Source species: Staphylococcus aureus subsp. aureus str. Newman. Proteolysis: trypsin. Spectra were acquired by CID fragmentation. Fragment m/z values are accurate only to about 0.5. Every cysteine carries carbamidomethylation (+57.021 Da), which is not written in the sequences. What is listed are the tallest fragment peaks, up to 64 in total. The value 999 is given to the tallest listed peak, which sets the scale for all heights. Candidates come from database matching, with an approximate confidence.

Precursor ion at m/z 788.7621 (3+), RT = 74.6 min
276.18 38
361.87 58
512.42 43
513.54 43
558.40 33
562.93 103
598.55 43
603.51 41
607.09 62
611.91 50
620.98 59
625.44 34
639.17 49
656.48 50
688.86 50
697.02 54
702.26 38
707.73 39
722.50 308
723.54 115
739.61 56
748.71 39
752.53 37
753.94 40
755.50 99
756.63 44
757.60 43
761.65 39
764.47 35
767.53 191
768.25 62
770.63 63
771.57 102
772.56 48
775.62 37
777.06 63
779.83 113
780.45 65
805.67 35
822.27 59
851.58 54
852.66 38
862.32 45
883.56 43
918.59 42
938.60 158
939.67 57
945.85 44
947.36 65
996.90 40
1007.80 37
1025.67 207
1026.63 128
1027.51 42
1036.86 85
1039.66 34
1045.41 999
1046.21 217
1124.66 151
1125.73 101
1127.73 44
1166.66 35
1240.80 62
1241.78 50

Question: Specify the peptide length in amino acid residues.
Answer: 23 amino acid residues.

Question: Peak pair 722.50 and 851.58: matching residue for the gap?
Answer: With a residue mass of 129.04, glutamate (E) matches the gap of 129.08.

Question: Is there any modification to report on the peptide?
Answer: Yes: oxidation on M1.

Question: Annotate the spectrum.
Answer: 722.50 (y6), 851.58 (y7 +E), 938.60 (y8 +S), 1025.67 (y9 +S), 1124.66 (y10 +V), 562.93 (y10^2), 777.06 (y15^2), 805.67 (y16^2 +G), 1045.41 (y21^2), 276.18 (b2 +M[Oxidation]K), 755.50 (b7), 1127.73 (b12), 1240.80 (b13 +I), 620.98 (b13^2), 1036.86 (y21-17^2), 723.54 (y6+i), 756.63 (b7+i), 852.66 (y7+i), 939.67 (y8+i), 1026.63 (y9+i), 1125.73 (y10+i), 1241.78 (b13+i)

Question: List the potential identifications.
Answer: M[Oxidation]KPVGLIGNSGGIVSSEPLSHLR
Match confidence: confident, 99%
Other contenders: n/a

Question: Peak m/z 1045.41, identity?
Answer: The m/z 1045.41 peak is y21^2, meaning the last 21 residues (PVGLIGNSGGIVSSEPLSHLR), charge 2+.

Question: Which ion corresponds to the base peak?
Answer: m/z 1045.41 is labelled y21^2, which refers to the last 21 residues (PVGLIGNSGGIVSSEPLSHLR), charge 2+.

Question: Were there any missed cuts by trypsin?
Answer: Zero missed sites.